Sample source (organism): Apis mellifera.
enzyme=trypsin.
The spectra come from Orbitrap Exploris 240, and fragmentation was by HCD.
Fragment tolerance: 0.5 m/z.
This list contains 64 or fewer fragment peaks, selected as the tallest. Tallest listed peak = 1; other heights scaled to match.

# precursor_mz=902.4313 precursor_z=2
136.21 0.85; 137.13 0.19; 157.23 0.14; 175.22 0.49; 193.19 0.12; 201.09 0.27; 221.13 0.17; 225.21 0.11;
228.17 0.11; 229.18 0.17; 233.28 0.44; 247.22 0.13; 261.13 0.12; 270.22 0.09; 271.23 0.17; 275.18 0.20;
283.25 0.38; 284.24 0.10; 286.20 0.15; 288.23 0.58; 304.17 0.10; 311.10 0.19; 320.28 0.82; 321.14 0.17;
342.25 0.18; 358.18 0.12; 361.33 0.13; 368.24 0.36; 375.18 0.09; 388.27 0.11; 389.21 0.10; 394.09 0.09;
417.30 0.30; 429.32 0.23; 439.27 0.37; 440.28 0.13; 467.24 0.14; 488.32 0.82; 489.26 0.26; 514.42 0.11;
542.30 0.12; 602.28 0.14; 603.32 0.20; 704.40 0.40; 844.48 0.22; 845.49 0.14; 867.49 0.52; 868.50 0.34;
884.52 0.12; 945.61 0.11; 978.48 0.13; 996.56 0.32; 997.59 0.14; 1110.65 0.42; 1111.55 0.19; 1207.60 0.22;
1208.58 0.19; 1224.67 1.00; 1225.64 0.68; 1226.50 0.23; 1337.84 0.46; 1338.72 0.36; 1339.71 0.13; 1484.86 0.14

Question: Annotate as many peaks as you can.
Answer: 175.22: y1+ +R, 288.23: y2+ +L, 417.30: y3+ +E, 488.32: y4+ +A, 603.32: y5+ +D, 704.40: y6+ +T, 867.49: y7+ +Y, 996.56: y8+ +E, 1110.65: y9+ +N, 1224.67: y10+ +N, 1337.84: y11+ +I, 1484.86: y12+ +F, 157.23: b2+ +VG, 320.28: b3+ +Y, 467.24: b4+ +F, 270.22: y2-H2O+, 271.23: y2-NH3+, 1207.60: y10-NH3+, 136.21: imm(Y), 489.26: y4+ 13C, 868.50: y7+ 13C, 997.59: y8+ 13C, 1111.55: y9+ 13C, 1208.58: y10-NH3+ 13C, 1225.64: y10+ 13C, 1338.72: y11+ 13C

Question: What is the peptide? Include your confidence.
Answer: VGYFINNEYTDAELR 99%

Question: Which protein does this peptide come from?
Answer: Histone chaperone asf1 (552440, A0A7M7R993), residues 109 to 123.

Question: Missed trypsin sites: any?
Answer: Zero.